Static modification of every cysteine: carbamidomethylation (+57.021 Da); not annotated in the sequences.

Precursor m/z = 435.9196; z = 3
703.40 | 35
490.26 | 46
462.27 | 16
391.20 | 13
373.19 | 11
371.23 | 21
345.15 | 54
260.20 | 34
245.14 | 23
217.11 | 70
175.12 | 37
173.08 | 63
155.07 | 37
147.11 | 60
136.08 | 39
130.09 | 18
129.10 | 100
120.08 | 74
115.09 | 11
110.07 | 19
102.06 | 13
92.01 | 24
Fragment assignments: {"102.06": "Imm-E", "120.08": "Imm-F", "129.10": "y1-H2O", "130.09": "y1-NH3", "147.11": "y1", "260.20": "y2", "371.23": "y3-H2O", "373.19": "b3-H2O", "391.20": "b3", "462.27": "a4", "490.26": "b4", "703.40": "y7"}
Putative IDs:
- KFDVLGGSIELK [90%]
Modified residues: none
Elemental formula: C60H100N14O18
Error: +2.3 ppm
Explained intensity: 54%
Protein: Uncharacterized protein (PANT1444_LOCUS10839, A0A7S0EMT2)
Position in protein: 269-280

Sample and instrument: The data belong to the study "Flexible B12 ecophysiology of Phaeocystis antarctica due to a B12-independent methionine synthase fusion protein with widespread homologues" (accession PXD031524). Sampled organism(s): Phaeocystis antarctica. Enzyme used for proteolysis: trypsin. Mass spectrometer: Q Exactive.